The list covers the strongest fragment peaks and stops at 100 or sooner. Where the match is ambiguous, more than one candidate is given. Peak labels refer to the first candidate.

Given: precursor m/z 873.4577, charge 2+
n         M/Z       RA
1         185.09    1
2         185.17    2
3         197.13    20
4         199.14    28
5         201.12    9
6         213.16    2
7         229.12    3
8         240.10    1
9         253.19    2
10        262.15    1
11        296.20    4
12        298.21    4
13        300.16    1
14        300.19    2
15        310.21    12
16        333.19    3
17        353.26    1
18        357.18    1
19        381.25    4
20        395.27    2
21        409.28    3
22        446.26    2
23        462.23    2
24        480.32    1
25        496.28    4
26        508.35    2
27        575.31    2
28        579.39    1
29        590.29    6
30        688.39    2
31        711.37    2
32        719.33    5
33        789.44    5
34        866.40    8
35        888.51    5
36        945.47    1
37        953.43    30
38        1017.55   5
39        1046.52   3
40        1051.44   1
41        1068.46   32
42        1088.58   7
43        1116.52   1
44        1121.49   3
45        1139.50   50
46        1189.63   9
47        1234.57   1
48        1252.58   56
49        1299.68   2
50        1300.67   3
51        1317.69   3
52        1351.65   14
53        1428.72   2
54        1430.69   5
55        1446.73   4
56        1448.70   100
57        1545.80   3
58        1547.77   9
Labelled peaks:
ion	m/z
int(VL-CO)	185.17
int(VP)	197.13
b2+	199.14
int(VL)	213.16
y2+	262.15
int(VVP)	296.20
b3+	298.21
int(LAD)	300.16
int(PVL)	310.21
y3+	333.19
int(PVLA)	381.25
b4+	395.27
int(VPVL)	409.28
y4+	462.23
int(PVLAD)	496.28
y5+	590.29
y6+	719.33
y7+	866.40
y8+	953.43
y9-NH3+	1051.44
y9+	1068.46
y10-H2O+	1121.49
y10+	1139.50
y11-H2O+	1234.57
y11+	1252.58
y12+	1351.65
y13-H2O+	1430.69
y13+	1448.70
y14+	1547.77
Leading candidate: VVVPVLADSFEQEASR
ID confidence: firm
PTMs: none; Elemental formula: C77H124N20O26; Monoisotopic mass: 1744.8996 Da; Intensity explained: 83%; Backbone bonds with an ion: 13 of 15; From protein: ATP-dependent RNA helicase DOB1 (MTR4, P47047); Residues: 76-91; Protein's organism: Saccharomyces cerevisiae; Precursor neutral mass: 1744.901 Da; Order not shown by the fragments: S15-R16

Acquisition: The sample was sourced from Saccharomyces cerevisiae. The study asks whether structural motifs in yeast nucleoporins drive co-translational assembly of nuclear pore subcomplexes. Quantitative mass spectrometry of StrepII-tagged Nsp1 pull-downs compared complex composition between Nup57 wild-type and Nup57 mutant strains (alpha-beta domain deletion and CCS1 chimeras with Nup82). Sample details: material: affinity pull-down eluate. The protease used was trypsin. Recorded on Orbitrap Fusion Lumos. The software merged each recognised isotope cluster into one peak at charge 1.